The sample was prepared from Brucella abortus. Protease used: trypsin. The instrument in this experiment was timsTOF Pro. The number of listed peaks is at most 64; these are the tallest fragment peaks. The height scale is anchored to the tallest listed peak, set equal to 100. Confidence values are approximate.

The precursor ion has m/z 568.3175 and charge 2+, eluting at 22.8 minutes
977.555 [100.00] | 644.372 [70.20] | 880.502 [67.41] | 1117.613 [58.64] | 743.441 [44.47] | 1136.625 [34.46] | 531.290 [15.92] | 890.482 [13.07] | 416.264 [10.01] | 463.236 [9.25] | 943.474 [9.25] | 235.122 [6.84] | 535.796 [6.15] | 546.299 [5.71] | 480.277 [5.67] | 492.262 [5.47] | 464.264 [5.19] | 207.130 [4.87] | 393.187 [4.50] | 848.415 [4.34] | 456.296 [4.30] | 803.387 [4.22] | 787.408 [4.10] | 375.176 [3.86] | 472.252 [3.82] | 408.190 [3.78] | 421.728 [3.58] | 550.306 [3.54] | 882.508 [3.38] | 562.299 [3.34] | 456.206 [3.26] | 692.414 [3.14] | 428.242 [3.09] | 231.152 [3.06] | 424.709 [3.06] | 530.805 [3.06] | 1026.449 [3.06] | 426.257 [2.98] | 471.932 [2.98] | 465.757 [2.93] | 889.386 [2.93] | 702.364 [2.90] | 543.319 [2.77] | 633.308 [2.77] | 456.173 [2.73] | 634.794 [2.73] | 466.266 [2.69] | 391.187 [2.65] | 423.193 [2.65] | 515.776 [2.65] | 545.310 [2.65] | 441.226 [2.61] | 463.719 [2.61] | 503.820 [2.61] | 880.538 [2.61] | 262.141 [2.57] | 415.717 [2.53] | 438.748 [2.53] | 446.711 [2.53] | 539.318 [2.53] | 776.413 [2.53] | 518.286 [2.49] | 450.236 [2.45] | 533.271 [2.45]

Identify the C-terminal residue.
Arginine, written R.

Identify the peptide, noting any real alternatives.
1. GTPHVLDQIR (firm)

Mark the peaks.
235.12 → int PH
375.18 → b4-H2O+
393.19 → b4+
415.72 → b8-H2O++
416.26 → y3+
424.71 → b8++
464.26 → a5+
472.25 → b9-H2O++
480.28 → y8-H2O++
492.26 → b5+
530.81 → y9-H2O++
531.29 → y4+
562.30 → int PHVLD
644.37 → y5+
702.36 → b7-H2O+
743.44 → y6+
848.42 → b8+
880.50 → y7+
977.56 → y8+